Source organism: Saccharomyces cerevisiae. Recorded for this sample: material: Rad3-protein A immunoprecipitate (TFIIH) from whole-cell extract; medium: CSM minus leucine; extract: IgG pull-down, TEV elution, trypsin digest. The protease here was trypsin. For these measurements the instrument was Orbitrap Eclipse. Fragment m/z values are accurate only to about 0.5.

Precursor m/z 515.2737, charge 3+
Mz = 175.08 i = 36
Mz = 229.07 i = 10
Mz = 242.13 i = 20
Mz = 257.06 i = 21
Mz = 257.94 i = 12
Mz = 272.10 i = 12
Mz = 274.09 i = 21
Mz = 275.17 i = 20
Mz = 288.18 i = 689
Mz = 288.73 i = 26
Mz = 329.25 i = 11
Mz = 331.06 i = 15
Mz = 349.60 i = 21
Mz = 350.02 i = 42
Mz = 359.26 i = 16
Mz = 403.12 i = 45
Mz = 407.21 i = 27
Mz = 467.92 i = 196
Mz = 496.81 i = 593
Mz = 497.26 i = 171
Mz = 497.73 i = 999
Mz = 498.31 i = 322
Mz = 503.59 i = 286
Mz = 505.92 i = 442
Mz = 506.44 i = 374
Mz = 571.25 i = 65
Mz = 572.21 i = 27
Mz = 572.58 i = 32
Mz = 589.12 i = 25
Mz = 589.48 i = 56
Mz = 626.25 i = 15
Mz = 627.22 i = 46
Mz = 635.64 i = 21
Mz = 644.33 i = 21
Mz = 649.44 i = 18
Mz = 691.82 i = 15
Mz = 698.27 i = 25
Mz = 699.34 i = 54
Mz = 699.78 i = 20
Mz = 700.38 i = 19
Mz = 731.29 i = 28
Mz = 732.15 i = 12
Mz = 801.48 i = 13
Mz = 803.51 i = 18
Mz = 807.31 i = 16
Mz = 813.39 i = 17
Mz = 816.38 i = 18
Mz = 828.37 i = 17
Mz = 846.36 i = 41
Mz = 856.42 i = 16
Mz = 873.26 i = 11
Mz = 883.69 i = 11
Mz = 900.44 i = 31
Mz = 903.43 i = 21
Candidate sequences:
1. KAQELQDSQLQQK [99%]
Mass error: -0.6 ppm | Intensity explained: 22% | Neutral mass: 1542.799 Da | Residues the ladder does not order: K1-Q6, Q9-L10, Q11-K13
Assigned peaks: 257.06 = y2-H2O, 349.60 = b6^2, 403.12 = y3, 407.21 = b7^2, 498.31 = y4-H2O, 505.92 = b9-H2O^2, 571.25 = b10^2, 627.22 = y5-NH3, 644.33 = y5, 698.27 = b6, 731.29 = y6, 732.15 = y6 iso1, 846.36 = y7, 900.44 = b8